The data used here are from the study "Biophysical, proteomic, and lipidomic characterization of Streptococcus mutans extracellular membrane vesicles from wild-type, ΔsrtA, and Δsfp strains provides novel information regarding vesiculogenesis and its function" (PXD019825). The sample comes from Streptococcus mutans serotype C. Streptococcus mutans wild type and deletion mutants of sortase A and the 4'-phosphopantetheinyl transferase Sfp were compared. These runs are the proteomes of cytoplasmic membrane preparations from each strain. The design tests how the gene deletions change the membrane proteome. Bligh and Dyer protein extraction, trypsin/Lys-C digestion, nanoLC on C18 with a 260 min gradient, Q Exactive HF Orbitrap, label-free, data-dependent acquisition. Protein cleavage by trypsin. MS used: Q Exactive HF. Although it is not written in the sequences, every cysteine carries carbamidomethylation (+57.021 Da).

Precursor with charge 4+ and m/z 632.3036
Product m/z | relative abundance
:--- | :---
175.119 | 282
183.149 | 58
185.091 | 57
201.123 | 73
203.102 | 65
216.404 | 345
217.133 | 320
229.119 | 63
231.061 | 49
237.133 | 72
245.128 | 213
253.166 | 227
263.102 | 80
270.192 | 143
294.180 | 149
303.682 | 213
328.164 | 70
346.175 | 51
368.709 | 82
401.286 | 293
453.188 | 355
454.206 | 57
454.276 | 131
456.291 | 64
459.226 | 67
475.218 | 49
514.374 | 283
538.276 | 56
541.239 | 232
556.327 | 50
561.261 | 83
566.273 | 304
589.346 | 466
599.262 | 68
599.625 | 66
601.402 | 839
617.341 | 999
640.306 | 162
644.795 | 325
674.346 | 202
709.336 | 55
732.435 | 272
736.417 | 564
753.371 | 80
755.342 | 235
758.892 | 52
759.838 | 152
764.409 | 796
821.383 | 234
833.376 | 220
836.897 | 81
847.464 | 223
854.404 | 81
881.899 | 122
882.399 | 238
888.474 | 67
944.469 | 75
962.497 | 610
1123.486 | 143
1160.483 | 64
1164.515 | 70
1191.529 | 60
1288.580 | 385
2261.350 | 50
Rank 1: LRPSYFPFTEPSVEVDVSCFK and a sodium ion in place of a proton (+21.982 Da), position not fixed by the fragments [highly likely, 90%]
Source protein: Phenylalanine--tRNA ligase alpha subunit (pheS, Q8CWX1) | Neutral mass: 2525.185 Da
Assigned peaks: 175.119 (b3-H2O++); 253.166 (b2-NH3); 270.192 (b2); 294.180 (y2); 328.164 (internal-PFT-H2O); 346.175 (internal-PFT); 454.206 (y3); 454.276 (b4); 475.218 (internal-PFTE); 541.239 (y4); 589.346 (a5); 617.341 (b5); 640.306 (y5); 644.795 (y11++); 736.417 (a6); 755.342 (y6); 759.838 (y13++); 764.409 (b6); 833.376 (y14++); 836.897 (b14++); 854.404 (y7); 881.899 (y15++); 882.399 (y15++ isotope); 1191.529 (y10); 1288.580 (y11)